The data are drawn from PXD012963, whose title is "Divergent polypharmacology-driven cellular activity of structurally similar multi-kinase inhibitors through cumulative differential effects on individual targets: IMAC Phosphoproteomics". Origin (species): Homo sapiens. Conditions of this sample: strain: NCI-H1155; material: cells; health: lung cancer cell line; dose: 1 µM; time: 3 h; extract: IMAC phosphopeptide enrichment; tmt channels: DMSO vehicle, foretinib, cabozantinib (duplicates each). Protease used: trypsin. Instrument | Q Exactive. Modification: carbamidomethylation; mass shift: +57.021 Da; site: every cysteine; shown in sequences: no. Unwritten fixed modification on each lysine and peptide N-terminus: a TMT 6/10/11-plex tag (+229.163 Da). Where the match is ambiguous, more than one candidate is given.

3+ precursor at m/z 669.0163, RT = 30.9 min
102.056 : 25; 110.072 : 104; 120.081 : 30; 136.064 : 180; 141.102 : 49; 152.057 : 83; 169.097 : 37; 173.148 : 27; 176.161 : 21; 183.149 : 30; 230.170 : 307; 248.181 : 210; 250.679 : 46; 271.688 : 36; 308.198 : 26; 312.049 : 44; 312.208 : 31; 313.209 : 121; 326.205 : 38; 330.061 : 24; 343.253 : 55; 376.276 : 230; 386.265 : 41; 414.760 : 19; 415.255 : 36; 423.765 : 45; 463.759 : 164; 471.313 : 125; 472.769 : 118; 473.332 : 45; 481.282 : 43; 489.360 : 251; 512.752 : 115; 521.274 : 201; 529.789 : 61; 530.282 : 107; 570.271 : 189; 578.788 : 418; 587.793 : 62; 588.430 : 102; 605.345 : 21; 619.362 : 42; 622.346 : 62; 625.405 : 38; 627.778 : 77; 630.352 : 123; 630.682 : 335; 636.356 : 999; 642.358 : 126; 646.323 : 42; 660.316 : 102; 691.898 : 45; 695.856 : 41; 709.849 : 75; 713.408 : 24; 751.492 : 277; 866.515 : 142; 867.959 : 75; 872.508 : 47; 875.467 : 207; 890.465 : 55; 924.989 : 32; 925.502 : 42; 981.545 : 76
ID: RRT(ph)WDDDYVLK
Conf.: confident
Mods: phosphorylation on T3
Chemical formula: C81[13C]8H140N21[15N]2O27P
Backbone bonds with an ion: 8 of 10
Protein match: E3 ubiquitin-protein ligase HECTD1 (HECTD1, Q9ULT8)
Species: Homo sapiens
Order taken from the database: T3-D5
Ions assigned: 376.276 y1+; 489.360 y2+; 588.430 y3+; 751.492 y4+; 866.515 y5+; 981.545 y6+; 386.265 b1+; 271.688 b2++; 512.752 b5++; 570.271 b6++; 627.778 b7++; 625.405 b3-H3PO4+; 313.209 b3-H3PO4++; 463.759 b5-H3PO4++; 521.274 b6-H3PO4++; 578.788 b7-H3PO4++; 660.316 b8-H3PO4++; 709.849 b9-H3PO4++; 636.356 precursor-H3PO4+++; 230.170 tag ion